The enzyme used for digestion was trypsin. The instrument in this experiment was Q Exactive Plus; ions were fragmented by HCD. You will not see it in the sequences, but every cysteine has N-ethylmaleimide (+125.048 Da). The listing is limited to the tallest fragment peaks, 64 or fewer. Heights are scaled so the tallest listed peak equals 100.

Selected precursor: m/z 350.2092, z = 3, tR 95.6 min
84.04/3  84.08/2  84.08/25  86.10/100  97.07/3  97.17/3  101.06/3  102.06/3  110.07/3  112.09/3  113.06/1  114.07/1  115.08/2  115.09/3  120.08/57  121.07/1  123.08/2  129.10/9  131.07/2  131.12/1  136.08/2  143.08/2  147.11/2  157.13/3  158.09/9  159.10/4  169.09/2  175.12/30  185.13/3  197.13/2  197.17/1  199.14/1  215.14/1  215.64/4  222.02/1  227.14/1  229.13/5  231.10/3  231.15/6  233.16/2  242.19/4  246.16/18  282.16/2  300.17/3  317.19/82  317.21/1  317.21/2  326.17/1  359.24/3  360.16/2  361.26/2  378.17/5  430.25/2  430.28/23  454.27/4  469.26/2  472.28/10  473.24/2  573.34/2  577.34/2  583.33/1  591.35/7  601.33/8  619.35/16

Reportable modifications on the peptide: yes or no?
No modification to report.

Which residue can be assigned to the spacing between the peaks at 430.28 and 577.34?
A residue mass of 147.07, that of phenylalanine (F), matches the observed gap of 147.06.

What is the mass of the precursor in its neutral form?
1047.606 Da. Working: subtract the proton mass 1.00728 from the m/z, then multiply by 3.

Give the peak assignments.
immonium E-H2O 84.04, immonium K-NH3 84.08, immonium L/I 86.10, immonium E 102.06, immonium R-NH3 112.09, internal-AA-CO 115.09, immonium F 120.08, internal-AA 143.08, internal-LA-CO 157.13, y1-NH3 158.09, y3^2 159.10, y1 175.12, internal-LA 185.13, internal-LT-H2O 197.13, internal-LT 215.14, y4^2 215.64, y2-NH3 229.13, internal-TE 231.10, b2 242.19, y2 246.16, y3-NH3 300.17, y3 317.19, internal-TEF-H2O 360.16, internal-TEF 378.17, y4 430.28, b4-H2O 454.27, b4 472.28, y5 577.34, a5 591.35, b5-H2O 601.33, b5 619.35

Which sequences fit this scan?
KLTEFLAAR (high)

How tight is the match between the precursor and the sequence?
The deviation from the calculated m/z of 350.2098 is -1.8 ppm.

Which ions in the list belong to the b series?
b2, b4 and b5.

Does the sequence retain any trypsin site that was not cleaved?
1, located after K1.